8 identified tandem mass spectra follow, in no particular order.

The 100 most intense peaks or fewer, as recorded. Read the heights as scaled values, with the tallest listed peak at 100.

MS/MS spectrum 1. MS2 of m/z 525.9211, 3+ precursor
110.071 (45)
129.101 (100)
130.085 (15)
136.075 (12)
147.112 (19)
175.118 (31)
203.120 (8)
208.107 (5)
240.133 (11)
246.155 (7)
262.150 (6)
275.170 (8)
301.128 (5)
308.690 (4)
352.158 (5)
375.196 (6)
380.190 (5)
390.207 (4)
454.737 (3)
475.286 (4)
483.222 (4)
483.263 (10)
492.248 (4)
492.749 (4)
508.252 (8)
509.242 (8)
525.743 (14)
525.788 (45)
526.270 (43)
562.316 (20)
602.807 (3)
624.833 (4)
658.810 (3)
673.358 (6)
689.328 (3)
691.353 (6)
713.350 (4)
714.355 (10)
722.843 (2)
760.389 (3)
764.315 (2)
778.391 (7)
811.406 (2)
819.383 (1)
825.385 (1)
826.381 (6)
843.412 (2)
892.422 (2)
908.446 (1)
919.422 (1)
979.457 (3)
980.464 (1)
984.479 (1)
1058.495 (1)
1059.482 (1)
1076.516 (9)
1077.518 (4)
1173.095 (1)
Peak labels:
y(1) +K 147.112
y(3) +GA 275.170
y(5) +SL 475.286
y(6) +S 562.316
y(7) +E 691.353
y(8) +S 778.391
y(9) +N 892.422
y(10) +S 979.457
y(11) +P 1076.516
y(12)++ +K 602.807
y(1)-H2O 129.101
y(1)-NH3 130.085
y(8)-H2O 760.389
y(11)-H2O 1058.495
y(11)-NH3 1059.482
y(13)-NH3++ 658.810
y(14)-NH3++ 722.843
b(4)-NH3 483.222
y(10) 13C 980.464
y(11) 13C 1077.518
ID: NQEKPSNSESSLGAK
Confidence: 99%
Precursor mass error: -7.7 ppm
Backbone bonds with an ion: 10 of 14
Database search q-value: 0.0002
Protein match: Nuclear speckle splicing regulatory protein 1 (NSRP1, Q9H0G5)
Species: Homo sapiens

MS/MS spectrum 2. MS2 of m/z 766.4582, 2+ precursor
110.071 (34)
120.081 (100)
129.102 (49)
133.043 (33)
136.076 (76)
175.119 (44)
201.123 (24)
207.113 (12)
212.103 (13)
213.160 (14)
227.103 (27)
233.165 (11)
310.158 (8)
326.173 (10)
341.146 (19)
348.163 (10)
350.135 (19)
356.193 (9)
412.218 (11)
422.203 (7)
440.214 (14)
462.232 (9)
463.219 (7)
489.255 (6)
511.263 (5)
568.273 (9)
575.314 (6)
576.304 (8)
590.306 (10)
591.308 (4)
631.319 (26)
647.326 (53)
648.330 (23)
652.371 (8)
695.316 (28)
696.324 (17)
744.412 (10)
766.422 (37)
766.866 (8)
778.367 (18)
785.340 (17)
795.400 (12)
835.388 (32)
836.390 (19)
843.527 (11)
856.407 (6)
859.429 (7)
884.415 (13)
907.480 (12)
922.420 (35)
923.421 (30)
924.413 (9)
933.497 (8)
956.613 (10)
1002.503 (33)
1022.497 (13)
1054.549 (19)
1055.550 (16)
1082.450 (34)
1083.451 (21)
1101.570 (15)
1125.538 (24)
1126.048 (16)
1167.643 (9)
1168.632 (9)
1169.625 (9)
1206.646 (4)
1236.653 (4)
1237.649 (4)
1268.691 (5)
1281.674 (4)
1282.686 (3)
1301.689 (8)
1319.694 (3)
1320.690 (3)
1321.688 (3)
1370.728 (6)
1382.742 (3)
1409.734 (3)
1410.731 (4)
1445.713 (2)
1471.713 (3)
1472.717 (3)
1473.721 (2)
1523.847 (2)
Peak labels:
y(7) 843.527
y(8) +I 956.613
b(3) +SFD 350.135
b(4) +L 463.219
b(5) +L 576.304
y(1)-H2O 129.102
a(2) 207.113
imm(F) 120.081
ID: SFDLLILKEVVQK
Confidence: 90%
Precursor mass error: -0.2 ppm
Backbone bonds with an ion: 4 of 12
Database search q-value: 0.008
Protein match: THO complex subunit 2 (THOC2, Q8NI27)
Species: Homo sapiens

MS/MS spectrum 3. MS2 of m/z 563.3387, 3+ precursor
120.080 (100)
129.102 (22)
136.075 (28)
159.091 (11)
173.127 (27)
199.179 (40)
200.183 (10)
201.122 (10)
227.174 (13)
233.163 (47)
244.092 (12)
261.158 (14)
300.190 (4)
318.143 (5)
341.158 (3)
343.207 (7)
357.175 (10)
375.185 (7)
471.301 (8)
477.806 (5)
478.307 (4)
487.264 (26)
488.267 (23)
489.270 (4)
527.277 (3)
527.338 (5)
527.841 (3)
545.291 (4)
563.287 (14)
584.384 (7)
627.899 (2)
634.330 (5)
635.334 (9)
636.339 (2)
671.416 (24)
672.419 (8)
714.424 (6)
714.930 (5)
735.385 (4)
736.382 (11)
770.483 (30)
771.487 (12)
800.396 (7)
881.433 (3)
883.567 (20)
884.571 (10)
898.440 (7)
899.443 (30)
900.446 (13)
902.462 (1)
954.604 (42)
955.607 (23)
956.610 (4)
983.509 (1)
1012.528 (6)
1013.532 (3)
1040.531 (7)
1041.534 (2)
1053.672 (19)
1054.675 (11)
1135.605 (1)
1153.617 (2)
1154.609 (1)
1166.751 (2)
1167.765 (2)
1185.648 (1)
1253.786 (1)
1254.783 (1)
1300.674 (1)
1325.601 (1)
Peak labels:
y(3) +APR 343.207
y(4) +K 471.301
y(5) +L 584.384
y(6) +S 671.416
y(7) +V 770.483
y(8) +I 883.567
y(9) +A 954.604
y(9)++ 477.806
y(10) +V 1053.672
y(10)++ 527.338
y(11) +L 1166.751
y(12) +S 1253.786
y(14)++ +SS 714.424
b(2) +LF 261.158
b(6) 635.334
a(2) 233.163
internal SL-CO 173.127
internal SL 201.122
internal SLV 300.190
internal SSSL 375.185
imm(F) 120.080
y(9)++ 13C 478.307
y(10)++ 13C 527.841
b(6) 13C 636.339
y(6) 13C 672.419
y(14)++ 13C 714.930
y(7) 13C 771.487
y(8) 13C 884.571
y(9) 13C 955.607
y(9) 13C2 956.610
y(10) 13C 1054.675
y(12) 13C 1254.783
ID: LFSSSLVAIVSLKAPR
Confidence: 99%
Precursor mass error: -5.3 ppm
Backbone bonds with an ion: 11 of 15
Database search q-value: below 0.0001
Protein match: WD repeat domain phosphoinositide-interacting protein 2 (WIPI2, Q9Y4P8)
Species: Homo sapiens

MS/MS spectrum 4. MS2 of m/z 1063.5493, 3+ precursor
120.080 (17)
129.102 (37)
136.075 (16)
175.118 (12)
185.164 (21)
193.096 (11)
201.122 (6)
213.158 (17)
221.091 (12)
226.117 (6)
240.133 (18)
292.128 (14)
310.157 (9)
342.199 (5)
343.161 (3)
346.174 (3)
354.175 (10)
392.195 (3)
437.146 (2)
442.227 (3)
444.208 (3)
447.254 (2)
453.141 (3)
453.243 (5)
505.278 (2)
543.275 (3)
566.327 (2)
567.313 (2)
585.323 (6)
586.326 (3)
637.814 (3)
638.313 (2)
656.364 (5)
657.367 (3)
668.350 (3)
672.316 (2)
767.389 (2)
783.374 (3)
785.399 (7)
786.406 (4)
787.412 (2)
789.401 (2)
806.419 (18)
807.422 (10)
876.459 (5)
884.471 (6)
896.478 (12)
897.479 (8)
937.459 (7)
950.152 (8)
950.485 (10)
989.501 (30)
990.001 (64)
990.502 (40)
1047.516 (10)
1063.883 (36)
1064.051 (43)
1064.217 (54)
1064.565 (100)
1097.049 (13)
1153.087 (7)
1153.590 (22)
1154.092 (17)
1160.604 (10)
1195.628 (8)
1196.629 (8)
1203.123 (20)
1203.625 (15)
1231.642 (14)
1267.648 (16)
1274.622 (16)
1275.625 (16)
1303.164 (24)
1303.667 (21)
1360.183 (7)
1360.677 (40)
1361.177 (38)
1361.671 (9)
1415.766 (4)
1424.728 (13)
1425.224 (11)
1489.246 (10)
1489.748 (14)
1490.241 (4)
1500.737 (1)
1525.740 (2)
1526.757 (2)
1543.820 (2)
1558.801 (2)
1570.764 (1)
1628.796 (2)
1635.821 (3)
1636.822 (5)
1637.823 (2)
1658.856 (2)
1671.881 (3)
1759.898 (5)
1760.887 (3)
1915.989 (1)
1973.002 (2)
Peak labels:
y(1) +R 175.118
y(8) 896.478
y(11) +ALD 1195.628
y(15) 1635.821
y(17)++ +WR 989.501
y(20)++ +IVD 1153.087
y(24)++ 1360.183
b(2) +VL 213.158
b(3) +E 342.199
b(5) +KD 585.323
b(6) +A 656.364
b(7) +E 785.399
b(8) +V 884.471
y(3)-NH3 392.195
y(4)-NH3 505.278
b(5)-H2O 567.313
b(7)-H2O 767.389
a(2) 185.164
internal EKDA 444.208
imm(Y) 136.075
b(5) 13C 586.326
b(6) 13C 657.367
b(7) 13C 786.406
b(7) 13C2 787.412
y(8) 13C 897.479
y(17)++ 13C 990.001
y(17)++ 13C2 990.502
y(11) 13C 1196.629
y(15) 13C 1636.822
y(15) 13C2 1637.823
ID: VLEKDAEVIVDWRPLDDALDSSSILYAR
Confidence: 90%
Precursor mass error: -4.4 ppm
Backbone bonds with an ion: 12 of 27
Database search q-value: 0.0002
Protein match: TBC1 domain family member 15 (TBC1D15, Q8TC07)
Species: Homo sapiens

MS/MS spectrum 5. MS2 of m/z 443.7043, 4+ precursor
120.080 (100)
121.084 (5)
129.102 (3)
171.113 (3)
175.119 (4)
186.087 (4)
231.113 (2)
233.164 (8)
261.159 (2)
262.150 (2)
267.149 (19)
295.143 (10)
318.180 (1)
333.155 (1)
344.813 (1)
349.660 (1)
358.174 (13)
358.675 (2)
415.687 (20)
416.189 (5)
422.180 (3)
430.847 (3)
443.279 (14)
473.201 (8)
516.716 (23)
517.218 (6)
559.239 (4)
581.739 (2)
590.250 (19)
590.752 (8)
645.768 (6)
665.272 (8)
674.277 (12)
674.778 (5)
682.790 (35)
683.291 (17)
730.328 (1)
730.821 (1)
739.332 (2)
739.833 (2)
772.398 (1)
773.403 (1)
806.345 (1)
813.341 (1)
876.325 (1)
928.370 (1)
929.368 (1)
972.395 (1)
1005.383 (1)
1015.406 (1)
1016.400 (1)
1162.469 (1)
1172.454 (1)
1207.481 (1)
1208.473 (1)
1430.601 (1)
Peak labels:
y(1) +R 175.119
y(2) +S 262.150
y(3) +C[Carbamidomethyl] 422.180
y(4) +H 559.239
y(5)++ +R 358.174
y(6)++ +D 415.687
y(7)++ +D 473.201
y(8)++ +S 516.716
y(8)+++ 344.813
y(9)++ +F 590.250
y(11)++ +GQ 682.790
y(12)++ +I 739.332
b(2) +FF 295.143
y(5)-NH3++ 349.660
y(6)-NH3 813.341
y(7)-NH3 928.370
y(8)-NH3 1015.406
y(9)-NH3 1162.469
y(9)-NH3++ 581.739
y(10)-NH3++ 645.768
y(11)-NH3++ 674.277
y(12)-H2O++ 730.328
y(12)-NH3++ 730.821
a(2) 267.149
internal IG 171.113
internal GQ 186.087
internal FI-CO 233.164
internal FI 261.159
internal FIG 318.180
internal GQF 333.155
imm(F) 120.080
imm(F) 13C 121.084
y(5)++ 13C 358.675
y(6)++ 13C 416.189
y(8)++ 13C 517.218
y(9)++ 13C 590.752
y(11)-NH3++ 13C 674.778
y(11)++ 13C 683.291
y(12)++ 13C 739.833
y(7)-NH3 13C 929.368
ID: FFIGQFSDDRHC[Carbamidomethyl]SR
Confidence: 99%
Precursor mass error: -0.9 ppm
Backbone bonds with an ion: 11 of 13
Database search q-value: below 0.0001
Protein match: DNA mismatch repair protein Msh6 (MSH6, P52701)
Species: Homo sapiens

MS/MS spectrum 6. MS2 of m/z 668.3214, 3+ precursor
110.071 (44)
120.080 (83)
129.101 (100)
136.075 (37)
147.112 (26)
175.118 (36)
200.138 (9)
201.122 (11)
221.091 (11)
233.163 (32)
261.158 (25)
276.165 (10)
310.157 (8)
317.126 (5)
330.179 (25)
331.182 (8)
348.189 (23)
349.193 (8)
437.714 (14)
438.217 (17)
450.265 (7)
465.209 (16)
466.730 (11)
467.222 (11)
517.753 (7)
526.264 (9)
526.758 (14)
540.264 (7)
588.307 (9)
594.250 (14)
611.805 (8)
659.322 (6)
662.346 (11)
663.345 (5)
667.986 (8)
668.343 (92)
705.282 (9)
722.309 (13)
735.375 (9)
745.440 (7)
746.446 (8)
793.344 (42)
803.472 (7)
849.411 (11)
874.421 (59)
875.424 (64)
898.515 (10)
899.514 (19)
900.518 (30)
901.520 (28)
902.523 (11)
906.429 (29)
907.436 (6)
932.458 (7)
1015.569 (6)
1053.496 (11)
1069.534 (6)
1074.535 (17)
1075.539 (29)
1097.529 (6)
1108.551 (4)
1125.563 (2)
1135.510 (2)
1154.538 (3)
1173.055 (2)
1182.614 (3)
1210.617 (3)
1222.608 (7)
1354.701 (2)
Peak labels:
y(1) +K 147.112
y(4) +GC[Carbamidomethyl]T 465.209
y(5) +E 594.250
y(6) +Q 722.309
y(7) +A 793.344
y(8) +L 906.429
y(9) +F 1053.496
y(10) +T 1154.538
b(5) 588.307
b(6) +F 735.375
b(7) +N 849.411
b(9) +TF 1097.529
b(10) +L 1210.617
y(1)-H2O 129.101
y(6)-NH3 705.282
b(8)-H2O 932.458
b(8)-H2O++ 466.730
b(8)-NH3++ 467.222
b(9)-H2O++ 540.264
a(9) 1069.534
a(10) 1182.614
imm(F) 120.080
y(8) 13C 907.436
ID: RKTSDFNTFLAQEGC[Carbamidomethyl]TK
Confidence: 99%
Precursor mass error: -7.7 ppm
Backbone bonds with an ion: 10 of 16
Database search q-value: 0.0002
Protein match: Cysteine and histidine-rich domain-containing protein 1 (CHORDC1, Q9UHD1)
Species: Homo sapiens

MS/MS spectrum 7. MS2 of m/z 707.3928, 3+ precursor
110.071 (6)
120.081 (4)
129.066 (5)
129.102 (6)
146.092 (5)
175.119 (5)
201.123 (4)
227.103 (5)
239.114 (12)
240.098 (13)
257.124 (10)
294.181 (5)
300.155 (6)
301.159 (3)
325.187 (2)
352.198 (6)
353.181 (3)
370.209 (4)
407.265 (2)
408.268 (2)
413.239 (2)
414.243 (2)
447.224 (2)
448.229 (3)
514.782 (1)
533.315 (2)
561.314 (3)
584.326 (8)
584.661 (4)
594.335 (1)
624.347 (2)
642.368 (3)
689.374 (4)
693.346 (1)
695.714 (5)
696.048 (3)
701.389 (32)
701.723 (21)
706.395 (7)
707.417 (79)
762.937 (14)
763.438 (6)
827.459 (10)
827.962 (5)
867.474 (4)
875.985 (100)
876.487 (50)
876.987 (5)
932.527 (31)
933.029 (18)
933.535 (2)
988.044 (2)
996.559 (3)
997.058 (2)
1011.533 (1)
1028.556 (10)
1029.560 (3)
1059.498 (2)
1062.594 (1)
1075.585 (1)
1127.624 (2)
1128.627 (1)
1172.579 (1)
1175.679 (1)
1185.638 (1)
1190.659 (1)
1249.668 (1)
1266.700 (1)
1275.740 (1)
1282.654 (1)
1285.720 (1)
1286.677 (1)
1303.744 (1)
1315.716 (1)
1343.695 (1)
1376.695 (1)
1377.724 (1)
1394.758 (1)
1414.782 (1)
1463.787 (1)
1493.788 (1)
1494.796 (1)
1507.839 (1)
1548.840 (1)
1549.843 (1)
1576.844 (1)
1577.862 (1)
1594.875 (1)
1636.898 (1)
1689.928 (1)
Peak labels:
y(1) +R 175.119
y(3) +C[Carbamidomethyl]L 448.229
y(4) +L 561.314
y(5) +Q 689.374
y(8) +PLE 1028.556
y(8)++ 514.782
y(9) +V 1127.624
y(10)++ +R 642.368
y(12)++ +IQ 762.937
y(13)++ +E 827.459
y(14)++ +P 875.985
y(14)+++ 584.326
y(15)++ +L 932.527
y(16)++ +Q 996.559
b(2) +QQ 257.124
b(3) +L 370.209
y(8)-NH3 1011.533
y(10)-NH3 1266.700
y(11)-NH3 1394.758
y(12)-NH3 1507.839
y(13)-NH3 1636.898
y(14)-NH3++ 867.474
y(16)-NH3++ 988.044
b(2)-H2O 239.114
b(2)-NH3 240.098
b(3)-H2O 352.198
b(3)-NH3 353.181
b(9)-NH3 1075.585
b(11)-NH3 1285.720
parent-H2O+++ 701.389
internal PE 227.103
internal PEIQR 624.347
y(14)+++ 13C 584.661
parent-H2O+++ 13C 701.723
y(12)++ 13C 763.438
y(13)++ 13C 827.962
y(14)++ 13C 876.487
y(14)++ 13C2 876.987
y(15)++ 13C 933.029
y(15)++ 13C2 933.535
y(16)++ 13C 997.058
y(8) 13C 1029.560
y(9) 13C 1128.627
ID: QQLPEIQRVPLEQLC[Carbamidomethyl]LR
Confidence: 99%
Precursor mass error: -0.3 ppm
Backbone bonds with an ion: 12 of 16
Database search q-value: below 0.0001
Protein match: Putative ATP-dependent RNA helicase DHX57 (DHX57, Q6P158)
Species: Homo sapiens

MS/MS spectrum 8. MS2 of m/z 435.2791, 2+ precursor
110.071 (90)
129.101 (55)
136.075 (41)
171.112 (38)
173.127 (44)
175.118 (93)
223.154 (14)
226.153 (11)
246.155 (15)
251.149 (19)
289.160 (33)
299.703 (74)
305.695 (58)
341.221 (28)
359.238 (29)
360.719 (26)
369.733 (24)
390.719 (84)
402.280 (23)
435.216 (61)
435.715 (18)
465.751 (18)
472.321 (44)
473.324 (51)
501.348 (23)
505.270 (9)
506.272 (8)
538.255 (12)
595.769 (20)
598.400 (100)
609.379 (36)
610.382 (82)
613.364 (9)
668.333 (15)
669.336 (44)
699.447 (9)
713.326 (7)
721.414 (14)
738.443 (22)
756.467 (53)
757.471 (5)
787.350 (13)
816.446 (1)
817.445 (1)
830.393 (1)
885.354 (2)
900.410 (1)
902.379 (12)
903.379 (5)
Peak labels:
y(1) +R 175.118
y(3) +KV 402.280
y(4) +V 501.348
y(5) +P 598.400
y(5)++ 299.703
y(6) +T 699.447
y(7) +G 756.467
b(2) +IG 171.112
y(6)-H2O++ 341.221
y(7)-H2O++ 369.733
y(7) 13C 757.471
ID: IGTPVKVR
Confidence: 99%
Precursor mass error: -6.7 ppm
Backbone bonds with an ion: 6 of 7
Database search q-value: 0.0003
Protein match: Heat shock protein 105 kDa (HSPH1, Q92598)
Species: Homo sapiens

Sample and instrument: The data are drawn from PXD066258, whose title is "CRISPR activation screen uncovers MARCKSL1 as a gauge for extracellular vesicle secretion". The sample analysed here came from Homo sapiens. Proteolysis was carried out with trypsin. Fragmentation mode: HCD.